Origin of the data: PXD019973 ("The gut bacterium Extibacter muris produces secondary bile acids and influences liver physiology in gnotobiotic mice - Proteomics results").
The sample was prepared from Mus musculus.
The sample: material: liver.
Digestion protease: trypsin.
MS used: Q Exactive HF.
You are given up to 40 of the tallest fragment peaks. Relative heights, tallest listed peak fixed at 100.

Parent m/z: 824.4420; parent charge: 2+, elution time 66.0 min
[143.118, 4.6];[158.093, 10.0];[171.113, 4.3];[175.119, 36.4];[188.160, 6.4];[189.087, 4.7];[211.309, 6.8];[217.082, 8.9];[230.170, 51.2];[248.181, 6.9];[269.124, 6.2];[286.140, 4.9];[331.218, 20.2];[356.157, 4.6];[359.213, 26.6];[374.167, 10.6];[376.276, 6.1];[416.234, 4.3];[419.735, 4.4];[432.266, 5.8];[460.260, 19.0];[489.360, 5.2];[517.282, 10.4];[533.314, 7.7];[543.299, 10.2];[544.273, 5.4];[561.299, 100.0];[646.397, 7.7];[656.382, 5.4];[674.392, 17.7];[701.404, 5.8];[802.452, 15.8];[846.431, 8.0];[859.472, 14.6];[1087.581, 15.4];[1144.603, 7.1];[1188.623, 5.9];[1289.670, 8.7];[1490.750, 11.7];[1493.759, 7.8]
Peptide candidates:
#1 (tmt)-ETTIQGLDGLSER - very high
Calculated monoisotopic mass: 1646.8678 Da; Error: +1.0 ppm; Backbone bonds with an ion: 8 of 12; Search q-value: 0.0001; Protein match: Fructose-bisphosphate aldolase B (Aldob, Q91Y97); Residues: 122-134; Organism: Mus musculus; Order not fixed by the main ion series: T3-I4, L7-D8, L10-E12
Peaks accounted for:
[143.118, 4.6] GL-CO internal;[158.093, 10.0] y1-NH3;[171.113, 4.3] GL internal;[175.119, 36.4] y1;[188.160, 6.4] ?;[189.087, 4.7] SE-CO internal;[211.309, 6.8] ?;[217.082, 8.9] SE internal;[230.170, 51.2] intact tag;[248.181, 6.9] ?;[269.124, 6.2] ?;[286.140, 4.9] GLD internal;[331.218, 20.2] a1;[356.157, 4.6] ?;[359.213, 26.6] b1;[374.167, 10.6] y3-NH3;[376.276, 6.1] ?;[416.234, 4.3] ?;[419.735, 4.4] ?;[432.266, 5.8] a2;[460.260, 19.0] b2;[489.360, 5.2] ?;[517.282, 10.4] ?;[533.314, 7.7] a3;[543.299, 10.2] b3-H2O;[544.273, 5.4] y5-NH3;[561.299, 100.0] ?;[646.397, 7.7] a4;[656.382, 5.4] b4-H2O;[674.392, 17.7] b4;[701.404, 5.8] ?;[802.452, 15.8] b5;[846.431, 8.0] y8;[859.472, 14.6] b6;[1087.581, 15.4] b8;[1144.603, 7.1] b9;[1188.623, 5.9] y11;[1289.670, 8.7] y12;[1490.750, 11.7] ?;[1493.759, 7.8] ?